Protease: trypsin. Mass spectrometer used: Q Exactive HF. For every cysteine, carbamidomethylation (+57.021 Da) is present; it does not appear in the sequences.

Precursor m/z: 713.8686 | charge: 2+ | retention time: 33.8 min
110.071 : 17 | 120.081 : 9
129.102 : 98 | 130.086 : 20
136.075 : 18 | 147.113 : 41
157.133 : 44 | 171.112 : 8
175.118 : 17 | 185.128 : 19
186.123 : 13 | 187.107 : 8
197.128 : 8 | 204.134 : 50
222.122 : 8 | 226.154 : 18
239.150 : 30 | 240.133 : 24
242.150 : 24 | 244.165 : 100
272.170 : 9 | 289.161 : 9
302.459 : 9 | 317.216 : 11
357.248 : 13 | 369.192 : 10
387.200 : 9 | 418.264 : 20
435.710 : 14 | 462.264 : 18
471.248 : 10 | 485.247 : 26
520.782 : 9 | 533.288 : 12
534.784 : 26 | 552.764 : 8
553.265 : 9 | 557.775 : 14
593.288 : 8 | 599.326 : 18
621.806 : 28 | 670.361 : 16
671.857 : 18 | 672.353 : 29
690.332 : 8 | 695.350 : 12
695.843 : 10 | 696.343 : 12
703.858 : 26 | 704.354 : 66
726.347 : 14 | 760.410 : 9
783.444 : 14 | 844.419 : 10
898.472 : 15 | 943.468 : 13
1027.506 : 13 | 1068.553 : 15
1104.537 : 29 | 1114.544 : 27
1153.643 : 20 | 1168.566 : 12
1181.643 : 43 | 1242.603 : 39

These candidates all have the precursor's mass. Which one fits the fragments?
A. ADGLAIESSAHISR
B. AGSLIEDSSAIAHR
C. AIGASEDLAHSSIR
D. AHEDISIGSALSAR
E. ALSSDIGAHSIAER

AIGASEDLAHSSIR, labeled C.

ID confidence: high, 99%
What each peak is: {"157.13": "a2", "1242.60": "y12", "621.81": "y12^2", "1114.54": "y10", "242.15": "b3", "185.13": "b2", "462.26": "y4", "599.33": "y5", "110.07": "immonium H", "175.12": "y1", "670.36": "y6", "898.47": "y8", "783.44": "y7", "557.78": "y10^2", "1027.51": "y9", "1168.57": "y11-NH3", "593.29": "y11^2"}